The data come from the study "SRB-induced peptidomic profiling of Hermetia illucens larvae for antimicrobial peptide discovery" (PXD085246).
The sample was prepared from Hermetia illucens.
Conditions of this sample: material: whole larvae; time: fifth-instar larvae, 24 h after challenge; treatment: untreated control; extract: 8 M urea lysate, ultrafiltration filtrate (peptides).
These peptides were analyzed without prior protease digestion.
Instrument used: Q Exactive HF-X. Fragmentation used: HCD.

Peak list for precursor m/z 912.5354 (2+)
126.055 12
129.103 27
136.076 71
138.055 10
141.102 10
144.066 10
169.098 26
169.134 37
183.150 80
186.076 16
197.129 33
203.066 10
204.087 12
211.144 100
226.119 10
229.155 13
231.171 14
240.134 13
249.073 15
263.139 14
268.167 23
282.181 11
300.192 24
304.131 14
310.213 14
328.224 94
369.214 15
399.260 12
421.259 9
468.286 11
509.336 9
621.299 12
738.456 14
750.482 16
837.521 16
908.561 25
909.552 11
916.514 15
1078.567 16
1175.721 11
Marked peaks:
328.22 y_3
136.08 imm Y
908.56 b_10
268.17 VAP internal
837.52 b_9
916.51 y_9
369.21 b_4
231.17 y_2
738.46 b_8
310.21 y_3-H2O
399.26 y_4
282.18 APL internal
468.29 b_5
1175.72 b_13
Peptide call: SAPLVAKAVAPVAYSAPLV - confident, 99%
Chemical formula: C86H142N20O23
Calculated monoisotopic mass: 1823.0557 Da
Precursor mass error: +0.3 ppm
Share of listed intensity explained: 38%
Cleavages seen: 9 of 18
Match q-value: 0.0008
Observed mass: 1823.056 Da
Residues the ladder does not order: S1-L4, A6-A8, P11-A13, Y14-S15, L18-V19